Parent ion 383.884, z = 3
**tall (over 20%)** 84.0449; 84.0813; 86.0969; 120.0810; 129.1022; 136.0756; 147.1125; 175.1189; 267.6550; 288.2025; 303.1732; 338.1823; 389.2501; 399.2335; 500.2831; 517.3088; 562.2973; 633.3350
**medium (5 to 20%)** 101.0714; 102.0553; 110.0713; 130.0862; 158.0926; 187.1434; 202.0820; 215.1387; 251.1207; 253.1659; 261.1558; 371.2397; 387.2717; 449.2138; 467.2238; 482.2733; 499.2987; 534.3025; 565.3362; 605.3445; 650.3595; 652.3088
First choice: LREYAQTLR
Confidence: 99%
Mods: none | Elemental formula: C50H84N16O15 | Explained intensity: 63% | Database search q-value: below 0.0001 | From protein: Bleomycin hydrolase (100117484, A0A7M7H9Q7) | Location: 188-196 | Species: Nasonia vitripennis | Precursor neutral mass: 1148.630 Da | Order not fixed by the main ion series: L1-E3
Peaks accounted for:
- immonium E-H2O, 84.0449
- immonium L/I, 86.0969
- immonium Q, 101.0714
- immonium E, 102.0553
- immonium Y, 136.0756
- y1-NH3, 158.0926
- y1, 175.1189
- internal TL-CO, 187.1434
- internal TL, 215.1387
- b2-NH3, 253.1659
- y2, 288.2025
- a3, 371.2397
- y3, 389.2501
- b3, 399.2335
- internal REY, 449.2138
- y4-H2O, 499.2987
- y4-NH3, 500.2831
- y4, 517.3088
- a4, 534.3025
- b4, 562.2973
- b5, 633.3350

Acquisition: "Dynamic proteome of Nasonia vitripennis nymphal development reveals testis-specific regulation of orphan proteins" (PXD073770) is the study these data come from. The sample was sourced from Nasonia vitripennis. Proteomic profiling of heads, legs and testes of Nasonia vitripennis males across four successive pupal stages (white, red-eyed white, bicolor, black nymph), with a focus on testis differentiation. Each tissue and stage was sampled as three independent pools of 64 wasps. The peptides result from digestion with trypsin. MS/MS acquired on Q Exactive HF.